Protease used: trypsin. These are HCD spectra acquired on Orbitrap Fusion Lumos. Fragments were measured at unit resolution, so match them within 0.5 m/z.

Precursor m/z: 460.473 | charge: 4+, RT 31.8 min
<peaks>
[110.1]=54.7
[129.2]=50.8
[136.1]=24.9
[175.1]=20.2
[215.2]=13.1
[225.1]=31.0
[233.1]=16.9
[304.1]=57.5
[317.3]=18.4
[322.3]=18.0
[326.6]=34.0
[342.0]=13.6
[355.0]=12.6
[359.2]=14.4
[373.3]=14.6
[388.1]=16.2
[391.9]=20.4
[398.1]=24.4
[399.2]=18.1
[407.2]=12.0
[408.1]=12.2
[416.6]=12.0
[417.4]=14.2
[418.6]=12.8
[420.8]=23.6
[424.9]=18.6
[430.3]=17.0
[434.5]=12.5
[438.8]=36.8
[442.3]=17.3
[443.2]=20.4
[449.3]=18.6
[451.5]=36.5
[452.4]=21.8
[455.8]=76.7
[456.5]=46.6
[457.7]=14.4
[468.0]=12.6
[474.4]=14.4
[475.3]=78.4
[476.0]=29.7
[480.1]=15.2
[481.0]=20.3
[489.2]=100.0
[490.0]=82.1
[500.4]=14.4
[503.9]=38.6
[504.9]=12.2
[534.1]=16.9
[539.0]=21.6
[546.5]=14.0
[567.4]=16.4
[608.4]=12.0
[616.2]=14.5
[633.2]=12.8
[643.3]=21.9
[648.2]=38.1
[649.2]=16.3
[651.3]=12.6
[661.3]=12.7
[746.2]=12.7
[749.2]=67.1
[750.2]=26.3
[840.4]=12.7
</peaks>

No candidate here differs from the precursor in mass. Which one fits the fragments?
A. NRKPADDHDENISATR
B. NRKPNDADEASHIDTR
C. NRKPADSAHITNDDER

C. Number of matched b and y ions: 10 for A, 7 for B and 18 for C.

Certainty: very strong, 99%
Assigned peaks:
110.1: immonium H
136.1: b2 2+
175.1: y1
304.1: y2
326.6: b9 3+
420.8: b8 2+
489.2: b9 2+
500.4: y8 2+
534.1: y4
567.4: b5
648.2: y5
649.2: y5 13C
749.2: y6
750.2: y6 13C
840.4: b8